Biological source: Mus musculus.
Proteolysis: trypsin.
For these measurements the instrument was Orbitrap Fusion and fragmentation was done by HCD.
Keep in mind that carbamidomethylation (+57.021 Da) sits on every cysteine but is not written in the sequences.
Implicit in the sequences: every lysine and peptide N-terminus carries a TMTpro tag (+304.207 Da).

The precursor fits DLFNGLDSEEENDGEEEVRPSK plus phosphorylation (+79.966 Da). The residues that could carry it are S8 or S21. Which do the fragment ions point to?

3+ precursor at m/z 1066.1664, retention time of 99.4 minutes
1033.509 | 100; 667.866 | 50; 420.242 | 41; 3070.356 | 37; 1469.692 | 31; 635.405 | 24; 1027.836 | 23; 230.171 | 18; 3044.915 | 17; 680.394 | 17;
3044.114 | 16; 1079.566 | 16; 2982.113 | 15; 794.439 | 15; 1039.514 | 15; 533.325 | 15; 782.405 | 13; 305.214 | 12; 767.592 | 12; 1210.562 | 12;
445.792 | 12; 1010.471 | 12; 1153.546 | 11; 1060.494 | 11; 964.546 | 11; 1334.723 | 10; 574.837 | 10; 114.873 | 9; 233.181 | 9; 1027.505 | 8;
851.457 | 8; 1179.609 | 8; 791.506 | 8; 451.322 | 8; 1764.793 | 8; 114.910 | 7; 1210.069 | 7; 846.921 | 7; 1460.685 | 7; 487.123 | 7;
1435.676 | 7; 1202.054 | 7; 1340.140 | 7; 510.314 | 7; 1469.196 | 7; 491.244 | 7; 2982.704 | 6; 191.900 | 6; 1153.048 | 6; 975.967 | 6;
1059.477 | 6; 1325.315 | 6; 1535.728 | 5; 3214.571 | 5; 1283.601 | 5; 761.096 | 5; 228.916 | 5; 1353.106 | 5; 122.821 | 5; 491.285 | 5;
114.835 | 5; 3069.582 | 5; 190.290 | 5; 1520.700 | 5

The modification resides on S8; written in full, DLFNGLDS[Phospho]EEENDGEEEVRPSK. On the basis of y3 at 635.405, y9^2+ at 667.866 and y11^2+ at 782.405, the site that fits is S8, not S21.

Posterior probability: 99%
Annotation: 1033.509 (p-H3PO4^3+), 667.866 (y9^2+), 420.242 (b1), 635.405 (y3), 680.394 (b3), 1079.566 (b7), 794.439 (b4), 533.325 (b2), 782.405 (y11^2+), 305.214 (tag ion), 1210.562 (y19-H3PO4^2+ isotope), 445.792 (y5^2+), 1010.471 (y15-H3PO4^2+), 1153.546 (y18-H3PO4^2+ isotope), 1060.494 (p-NH3^3+), 964.546 (b6), 1334.723 (y9), 574.837 (y7^2+), 851.457 (b5), 791.506 (y4), 451.322 (y1), 1764.793 (b13-H3PO4), 1210.069 (y19-H3PO4^2+), 846.921 (y12^2+), 1340.140 (y21-H3PO4^2+), 510.314 (y6^2+), 1153.048 (y18-H3PO4^2+), 975.967 (y14^2+), 1059.477 (y15^2+), 1535.728 (b11-H3PO4), 1283.601 (y20-H3PO4^2+)